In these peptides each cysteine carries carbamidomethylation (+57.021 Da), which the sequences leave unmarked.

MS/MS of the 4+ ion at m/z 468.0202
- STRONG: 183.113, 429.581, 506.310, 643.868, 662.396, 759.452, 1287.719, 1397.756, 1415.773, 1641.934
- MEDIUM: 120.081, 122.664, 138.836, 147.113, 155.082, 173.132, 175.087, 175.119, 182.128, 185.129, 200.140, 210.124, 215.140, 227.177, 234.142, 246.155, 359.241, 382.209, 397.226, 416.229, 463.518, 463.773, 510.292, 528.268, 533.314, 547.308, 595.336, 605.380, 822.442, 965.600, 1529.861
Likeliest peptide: QVIIEPHRHPGVFIAR
How sure: 99%
PTMs: none
Chemical formula: C86H137N27O20
Precursor error: -0.9 ppm
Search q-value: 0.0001
Neutral mass: 1868.052 Da
Residues the ladder does not order: Q1-V2, H7-H9
Explained peaks: 175.119 is y1, 246.155 is y2, 359.241 is y3, 506.310 is y4, 605.380 is y5, 662.396 is y6, 759.452 is y7, 595.336 is y10(2+), 397.226 is y10(3+), 643.868 is y11(2+), 429.581 is y11(3+), 1415.773 is y12, 510.292 is y13(3+), 1641.934 is y14, 1397.756 is y12-18, 210.124 is b2-18, 547.308 is b9-17(2+), 200.140 is a2, 463.518 is precursor-18(4+), 155.082 is internal PG, 185.129 is internal IA, 227.177 is internal II, 120.081 is imm F, 463.773 is precursor-18(4+)+i

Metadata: The study's record names Spodoptera frugiperda and Trichoplusia ni. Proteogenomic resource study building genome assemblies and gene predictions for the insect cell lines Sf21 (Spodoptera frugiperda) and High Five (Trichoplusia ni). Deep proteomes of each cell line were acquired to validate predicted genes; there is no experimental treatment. Experimental condition: strain: High Five; material: cells; extract: tryptic peptides, high pH reversed-phase prefractionated; method: MaxQuant Andromeda peak list, HCD FTMS. Proteolytic enzyme: trypsin. The peak lists were processed by MaxQuant, which moves fragments of known charge to their 1+ m/z.